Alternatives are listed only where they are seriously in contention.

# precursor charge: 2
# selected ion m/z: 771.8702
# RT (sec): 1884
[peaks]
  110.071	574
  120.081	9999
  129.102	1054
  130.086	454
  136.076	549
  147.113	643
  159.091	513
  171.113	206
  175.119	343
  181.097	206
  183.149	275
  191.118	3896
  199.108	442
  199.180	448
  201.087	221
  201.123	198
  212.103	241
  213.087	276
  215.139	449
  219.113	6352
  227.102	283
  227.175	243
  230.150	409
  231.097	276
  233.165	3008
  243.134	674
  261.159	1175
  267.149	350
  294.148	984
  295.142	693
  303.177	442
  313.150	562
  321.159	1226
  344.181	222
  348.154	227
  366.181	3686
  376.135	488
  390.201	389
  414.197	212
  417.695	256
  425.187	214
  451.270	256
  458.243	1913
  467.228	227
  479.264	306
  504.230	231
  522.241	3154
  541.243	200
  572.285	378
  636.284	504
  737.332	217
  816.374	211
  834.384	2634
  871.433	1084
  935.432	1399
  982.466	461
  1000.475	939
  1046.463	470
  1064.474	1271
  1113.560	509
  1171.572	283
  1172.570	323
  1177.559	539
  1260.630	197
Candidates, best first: {"AFFIETPTNPMM[+15.9949]K": 0.95}
Modifications: oxidation on M12
Chemical formula: C70H107N15O20S2
Theoretical neutral mass: 1541.7258 Da
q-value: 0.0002
Organism: Acetivibrio thermocellus
Residues the ladder does not order: A1-F2
Explained peaks: 120.081 -> Imm-F; 219.113 -> b2; 191.118 -> a2; 366.181 -> b3; 522.241 -> y4; 233.165 -> internal FI-CO; 834.384 -> y7; 458.243 -> y4-CH4SO; 935.432 -> y8; 1064.474 -> y9; 261.159 -> internal FI; 871.433 -> y8-CH4SO; 129.102 -> y1-H2O; 294.148 -> y2; 1000.475 -> y9-CH4SO; 295.142 -> internal FF; 243.134 -> internal IE; 147.113 -> y1; 313.150 -> internal PTN; 1177.559 -> y10; 1113.560 -> y10-CH4SO; 636.284 -> y5; 376.135 -> internal PMM[+15.9949]; 1046.463 -> y9-H2O; 130.086 -> y1-NH3; 215.139 -> internal IE-CO; 199.108 -> internal TP; 230.150 -> y2-CH4SO; 390.201 -> internal FIE; 572.285 -> y5-CH4SO; 267.149 -> internal FF-CO; 479.264 -> b4; 213.087 -> internal ET-H2O; 231.097 -> internal ET; 417.695 -> y7(2+); 451.270 -> a4; 212.103 -> internal NP; 504.230 -> y4-H2O; 344.181 -> internal IET; 737.332 -> y6; 425.187 -> y3; 414.197 -> internal TPTN; 816.374 -> y7-H2O; 171.113 -> internal TP-CO; 181.097 -> internal TP-H2O; 541.243 -> internal PTNPM; 1260.630 -> y11-CH4SO

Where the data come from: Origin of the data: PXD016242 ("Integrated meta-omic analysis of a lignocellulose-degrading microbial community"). Recorded for this sample: organism: SEM1b microbial consortium (Ruminiclostridium thermocellum, Coprothermobacter proteolyticus, Methanothermobacter thermautotrophicus and others); material: cells from culture; medium: spruce cellulose medium; time: 13 h. Peptides were generated by digestion with trypsin. MS/MS on Q Exactive, fragmentation by HCD.